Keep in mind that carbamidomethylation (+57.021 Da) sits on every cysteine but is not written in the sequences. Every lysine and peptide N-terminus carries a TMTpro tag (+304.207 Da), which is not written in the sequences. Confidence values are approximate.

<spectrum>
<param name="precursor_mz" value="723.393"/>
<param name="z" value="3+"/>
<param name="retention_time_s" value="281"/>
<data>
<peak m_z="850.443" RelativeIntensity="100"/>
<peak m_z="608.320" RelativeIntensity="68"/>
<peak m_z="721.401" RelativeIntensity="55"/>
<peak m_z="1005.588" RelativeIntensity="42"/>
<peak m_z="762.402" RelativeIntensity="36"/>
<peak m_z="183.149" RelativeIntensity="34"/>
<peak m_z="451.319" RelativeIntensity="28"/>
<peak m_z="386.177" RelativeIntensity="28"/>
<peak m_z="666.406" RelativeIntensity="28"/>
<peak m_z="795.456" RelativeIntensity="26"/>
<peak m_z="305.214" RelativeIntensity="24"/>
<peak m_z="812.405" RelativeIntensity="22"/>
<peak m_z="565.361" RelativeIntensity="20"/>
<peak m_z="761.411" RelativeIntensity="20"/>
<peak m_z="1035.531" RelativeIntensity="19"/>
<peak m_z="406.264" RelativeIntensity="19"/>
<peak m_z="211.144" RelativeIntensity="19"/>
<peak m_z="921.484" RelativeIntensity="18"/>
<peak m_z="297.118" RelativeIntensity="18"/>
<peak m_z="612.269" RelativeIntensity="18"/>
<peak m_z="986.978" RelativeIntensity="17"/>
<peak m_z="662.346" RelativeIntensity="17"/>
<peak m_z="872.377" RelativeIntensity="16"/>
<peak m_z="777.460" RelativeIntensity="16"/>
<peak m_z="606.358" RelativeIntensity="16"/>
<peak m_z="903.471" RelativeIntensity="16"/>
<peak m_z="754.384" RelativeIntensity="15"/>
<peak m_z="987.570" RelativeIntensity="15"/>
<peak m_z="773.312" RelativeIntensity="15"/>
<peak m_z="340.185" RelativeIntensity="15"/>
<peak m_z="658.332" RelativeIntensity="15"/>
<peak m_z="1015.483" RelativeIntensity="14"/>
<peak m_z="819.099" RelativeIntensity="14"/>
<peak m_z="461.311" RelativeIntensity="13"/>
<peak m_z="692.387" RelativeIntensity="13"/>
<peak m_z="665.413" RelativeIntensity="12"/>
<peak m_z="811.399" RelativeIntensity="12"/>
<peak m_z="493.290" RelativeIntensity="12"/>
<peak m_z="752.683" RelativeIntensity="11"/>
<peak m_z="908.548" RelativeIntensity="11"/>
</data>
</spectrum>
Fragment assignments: 451.32 [y1 +K], 565.36 [y2 +N], 666.41 [y3 +T], 795.46 [y4 +E], 908.55 [y5 +L], 1005.59 [y6 +P], 406.26 [b1 +T], 493.29 [b2 +S], 608.32 [b3 +D], 721.40 [b4 +I], 850.44 [b5 +E], 921.48 [b6 +A], 1035.53 [b7 +N], 987.57 [y6-H2O], 903.47 [b6-H2O], 183.15 [internal PL-CO], 211.14 [internal PL], 340.19 [internal PLE], 305.21 [whole tag]
Interpretation: TSDIEANQPLETNK (very high)
PTMs: only the fixed ones | Calculated monoisotopic mass: 2167.1618 Da | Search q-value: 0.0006 | Organism: Homo sapiens | Residues whose order the peaks leave open: none

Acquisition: The biological material was derived from Homo sapiens. Experimental condition: run type: fraction series; material: spinal cord tissue; extract: high-pH reversed-phase peptide fraction; fraction: 55. Digested with trypsin. The mass spectrometer used was Orbitrap Astral, with HCD as the fragmentation method.